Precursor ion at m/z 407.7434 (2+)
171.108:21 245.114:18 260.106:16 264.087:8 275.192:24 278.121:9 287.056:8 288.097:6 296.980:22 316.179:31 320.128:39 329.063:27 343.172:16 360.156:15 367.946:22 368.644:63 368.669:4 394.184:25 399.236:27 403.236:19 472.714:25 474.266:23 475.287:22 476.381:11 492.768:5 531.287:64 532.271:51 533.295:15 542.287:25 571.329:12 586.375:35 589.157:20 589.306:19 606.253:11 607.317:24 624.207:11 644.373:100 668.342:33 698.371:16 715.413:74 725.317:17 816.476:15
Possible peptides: {"VALGAEVR": "favoured, 75%", "VALNLER": "outside chance, 10%", "AVLGDALR": "outside chance, 10%"}
Neutral mass: 813.472 Da
Interpreted peaks, taking the likeliest candidate: 644.373 (y6), 715.413 (y7), 531.287 (y5), 399.236 (p-NH3 2+), 474.266 (y4), 403.236 (y3), 698.371 (y7-NH3)

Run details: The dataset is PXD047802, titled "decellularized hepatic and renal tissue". The sample was taken from Mus musculus. Decellularized scaffolds extracted with 4% CHAPS buffer, urea, on-filter (FASP) trypsin digestion, ZipTip C18 desalting; nanoHPLC 90 min 2–44% acetonitrile gradient on Impact II ESI-QTOF, label-free quantification. Digestion: trypsin. Instrument | impact II.